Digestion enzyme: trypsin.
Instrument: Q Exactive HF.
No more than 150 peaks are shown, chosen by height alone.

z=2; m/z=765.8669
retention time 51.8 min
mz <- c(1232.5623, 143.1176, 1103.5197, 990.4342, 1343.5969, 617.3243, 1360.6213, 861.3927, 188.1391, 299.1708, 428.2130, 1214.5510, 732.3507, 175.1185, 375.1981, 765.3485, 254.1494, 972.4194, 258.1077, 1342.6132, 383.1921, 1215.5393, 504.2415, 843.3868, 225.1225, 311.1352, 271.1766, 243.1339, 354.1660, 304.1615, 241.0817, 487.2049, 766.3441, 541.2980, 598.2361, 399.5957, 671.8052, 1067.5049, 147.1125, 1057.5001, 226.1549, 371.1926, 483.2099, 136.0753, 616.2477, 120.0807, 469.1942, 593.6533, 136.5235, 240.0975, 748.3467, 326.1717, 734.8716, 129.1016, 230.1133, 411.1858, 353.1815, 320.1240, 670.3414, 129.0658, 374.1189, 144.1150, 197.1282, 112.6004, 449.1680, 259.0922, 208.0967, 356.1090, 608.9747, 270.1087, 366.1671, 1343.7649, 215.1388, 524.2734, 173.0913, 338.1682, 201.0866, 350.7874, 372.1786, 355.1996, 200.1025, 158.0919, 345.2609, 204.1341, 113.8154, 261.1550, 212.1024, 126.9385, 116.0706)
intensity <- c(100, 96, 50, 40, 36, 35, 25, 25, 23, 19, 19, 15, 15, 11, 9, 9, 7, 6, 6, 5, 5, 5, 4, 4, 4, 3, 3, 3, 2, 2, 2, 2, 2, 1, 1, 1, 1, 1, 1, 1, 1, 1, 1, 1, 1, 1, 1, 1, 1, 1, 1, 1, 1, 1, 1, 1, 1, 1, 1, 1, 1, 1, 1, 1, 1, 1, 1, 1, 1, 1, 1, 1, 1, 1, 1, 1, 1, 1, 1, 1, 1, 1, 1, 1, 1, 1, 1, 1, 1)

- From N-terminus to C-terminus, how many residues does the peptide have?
  Number of residues: 12.

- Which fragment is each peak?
  a1 (143.1176), y1-NH3 (158.0919), int. EA-CO (173.0913), y1 (175.1185), int. EA (201.0866), int. EL-CO (215.1388), int. EL-H2O (225.1225), int. QE-CO (230.1133), int. QE-H2O (240.0975), int. EE-H2O (241.0817), int. EL (243.1339), int. QE (258.1077), int. EE (259.0922), a2 (271.1766), b2 (299.1708), y2 (304.1615), int. QEL-H2O (353.1815), int. ELE-H2O (354.1660), int. EED-H2O (356.1090), int. QEL (371.1926), int. ELE (372.1786), int. EED (374.1189), y3 (375.1981), b3-NH3 (411.1858), b3 (428.2130), y8-NH3++ (487.2049), y4 (504.2415), b4-NH3 (524.2734), b4 (541.2980), y5 (617.3243), b5 (670.3414), y11-H2O++ (671.8052), y6 (732.3507), y7-H2O (843.3868), y7 (861.3927), y8-H2O (972.4194), y8 (990.4342), y9 (1103.5197), y10-H2O (1214.5510), y10-NH3 (1215.5393), y10 (1232.5623), y11-H2O (1342.6132), y11-NH3 (1343.5969), y11 (1360.6213)

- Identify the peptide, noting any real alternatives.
  (cam)-IQELEEDLEAER 85%